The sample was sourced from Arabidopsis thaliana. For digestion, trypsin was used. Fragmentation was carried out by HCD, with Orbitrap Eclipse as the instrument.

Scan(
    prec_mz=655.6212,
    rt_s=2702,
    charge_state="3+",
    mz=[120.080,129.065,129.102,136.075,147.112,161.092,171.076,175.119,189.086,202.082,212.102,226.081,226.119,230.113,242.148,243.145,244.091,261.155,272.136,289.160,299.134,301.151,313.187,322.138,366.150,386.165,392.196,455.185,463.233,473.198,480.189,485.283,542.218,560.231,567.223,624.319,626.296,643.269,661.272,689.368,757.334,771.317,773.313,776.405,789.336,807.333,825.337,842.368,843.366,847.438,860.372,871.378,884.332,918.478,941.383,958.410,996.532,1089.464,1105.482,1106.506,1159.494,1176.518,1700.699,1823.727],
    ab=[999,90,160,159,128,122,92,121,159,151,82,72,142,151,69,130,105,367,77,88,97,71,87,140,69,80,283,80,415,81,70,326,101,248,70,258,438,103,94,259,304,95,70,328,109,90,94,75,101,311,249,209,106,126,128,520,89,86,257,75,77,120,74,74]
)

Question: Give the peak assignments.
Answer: 120.080 imm(F), 129.102 y1-H2O+, 136.075 imm(Y), 147.112 y1+, 161.092 a2+, 171.076 b2-H2O+, 189.086 b2+, 202.082 SN internal, 212.102 TQ-H2O internal, 226.081 NE-H2O internal, 230.113 TQ internal, 243.145 y2-H2O+, 244.091 NE internal, 261.155 y2+, 299.134 b3-H2O+, 301.151 TQA internal, 366.150 MYA internal, 392.196 y3+, 463.233 y4+, 473.198 TQNE internal, 480.189 FSNM internal, 542.218 b5-H2O+, 560.231 b5+, 626.296 y5+, 643.269 b6-H2O+, 661.272 b6+, 757.334 y6+, 789.336 b7+, 842.368 b8-H2O+, 860.372 b8+, 871.378 y7+, 941.383 y8-NH3+, 958.410 y8+, 1105.482 y9+, 1159.494 y10-NH3+, 1176.518 y10+

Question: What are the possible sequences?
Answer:
- STQNETQAFSNMYAMNK (99%)

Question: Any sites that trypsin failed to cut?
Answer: No missed sites.

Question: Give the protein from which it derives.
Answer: GYF domain-containing protein (At1g24300, F4I983), residues 1272 to 1288 (not unique: other genes encoding it, 4).

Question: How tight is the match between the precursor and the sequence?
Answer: Calc. m/z 655.6207, error +0.7 ppm.